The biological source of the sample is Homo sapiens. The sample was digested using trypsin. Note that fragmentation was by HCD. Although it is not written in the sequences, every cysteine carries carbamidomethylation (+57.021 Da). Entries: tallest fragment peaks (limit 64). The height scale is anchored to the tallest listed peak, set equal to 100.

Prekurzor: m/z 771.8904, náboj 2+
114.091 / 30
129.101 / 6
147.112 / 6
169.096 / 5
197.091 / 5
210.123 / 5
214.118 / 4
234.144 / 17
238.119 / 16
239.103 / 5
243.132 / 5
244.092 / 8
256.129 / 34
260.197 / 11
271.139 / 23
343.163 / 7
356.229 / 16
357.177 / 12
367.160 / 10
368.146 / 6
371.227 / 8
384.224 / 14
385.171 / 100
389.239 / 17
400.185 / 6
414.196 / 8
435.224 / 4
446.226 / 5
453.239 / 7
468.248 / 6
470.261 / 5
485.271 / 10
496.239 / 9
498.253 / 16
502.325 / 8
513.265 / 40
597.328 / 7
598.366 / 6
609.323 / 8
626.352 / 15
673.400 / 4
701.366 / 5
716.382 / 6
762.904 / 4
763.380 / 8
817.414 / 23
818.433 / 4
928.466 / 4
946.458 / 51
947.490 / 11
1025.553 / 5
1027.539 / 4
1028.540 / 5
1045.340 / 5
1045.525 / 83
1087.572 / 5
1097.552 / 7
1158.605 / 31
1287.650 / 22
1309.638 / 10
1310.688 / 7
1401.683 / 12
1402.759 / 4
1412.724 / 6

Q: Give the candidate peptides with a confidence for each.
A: [Acetyl]-VNEIVETNRPDSK
Posterior probability: 99%

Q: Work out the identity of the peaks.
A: 114.091 = a1 | 129.101 = y1-H2O | 147.112 = y1 | 234.144 = y2 | 238.119 = b2-H2O | 239.103 = b2-NH3 | 243.132 = int(EI) | 244.092 = int(NE) | 256.129 = b2 | 357.177 = a3 | 367.160 = b3-H2O | 368.146 = b3-NH3 | 385.171 = b3 | 446.226 = y4 | 470.261 = a4 | 498.253 = b4 | 597.328 = b5 | 763.380 = precursor-NH3++ | 817.414 = y7 | 946.458 = y8 | 1045.525 = y9 | 1097.552 = b9 | 1158.605 = y10 | 1287.650 = y11 | 1309.638 = b11 | 1401.683 = y12

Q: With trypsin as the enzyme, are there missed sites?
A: No.